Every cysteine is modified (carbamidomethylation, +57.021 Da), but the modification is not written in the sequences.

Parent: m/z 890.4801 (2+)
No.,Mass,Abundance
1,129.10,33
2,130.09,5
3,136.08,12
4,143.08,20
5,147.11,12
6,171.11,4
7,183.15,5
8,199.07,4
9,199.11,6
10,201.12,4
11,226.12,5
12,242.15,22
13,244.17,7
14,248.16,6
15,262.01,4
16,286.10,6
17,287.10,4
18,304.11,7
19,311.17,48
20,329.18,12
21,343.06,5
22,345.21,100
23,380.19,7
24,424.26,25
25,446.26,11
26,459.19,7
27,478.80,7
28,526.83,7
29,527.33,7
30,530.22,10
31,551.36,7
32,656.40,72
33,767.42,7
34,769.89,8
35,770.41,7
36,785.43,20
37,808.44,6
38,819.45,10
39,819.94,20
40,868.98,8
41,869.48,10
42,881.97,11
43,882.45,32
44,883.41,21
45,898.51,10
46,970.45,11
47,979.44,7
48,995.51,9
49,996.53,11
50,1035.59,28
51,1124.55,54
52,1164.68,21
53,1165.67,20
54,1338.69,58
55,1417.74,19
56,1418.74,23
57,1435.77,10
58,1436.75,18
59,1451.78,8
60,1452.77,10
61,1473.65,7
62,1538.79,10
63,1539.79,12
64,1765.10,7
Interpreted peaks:
- y1-H2O, 129.10
- y1-NH3, 130.09
- b1, 143.08
- y1, 147.11
- internal-TP-CO, 171.11
- internal-TP, 199.11
- internal-SI, 201.12
- b2, 242.15
- y2, 248.16
- internal-SSE-H2O, 286.10
- internal-SSE, 304.11
- b3-H2O, 311.17
- b3, 329.18
- y3, 345.21
- internal-EHL, 380.19
- b4-H2O, 424.26
- y4, 446.26
- y6, 656.40
- y7-H2O, 767.42
- y14^2+, 769.89
- y7, 785.43
- y15^2+, 819.45
- y15^2+ 13C, 819.94
- precursor-NH3^2+, 881.97
- b8, 882.45
- y8, 898.51
- b9, 995.51
- y9, 1035.59
- b10, 1124.55
- y12, 1338.69
- b13-H2O, 1417.74
- b13-H2O 13C, 1418.74
- b13, 1435.77
- y13, 1451.78
- y14, 1538.79
- y14 13C, 1539.79
Ranked matches:
1. (+43.01)-VVSISSEHLEPITPTK 0.99
PTMs: carbamylation on the N-terminus; Elemental formula: C78H130N20O27; Calculated mass: 1778.9414 Da; Error: +2.4 ppm; Protein match: Transcription elongation factor SPT5 (SUPT5H, O00267); Protein positions: 1022-1037; Order not shown by the fragments: S5-E7, P11-I12

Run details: Sample origin: Homo sapiens. Experimental condition: strain: U2OS; treatment: hydroxyurea; time: 2 h; extract: His10-SUMO-2 conjugate purification (denaturing). Digest: trypsin. The technique used to fragment the peptides was HCD.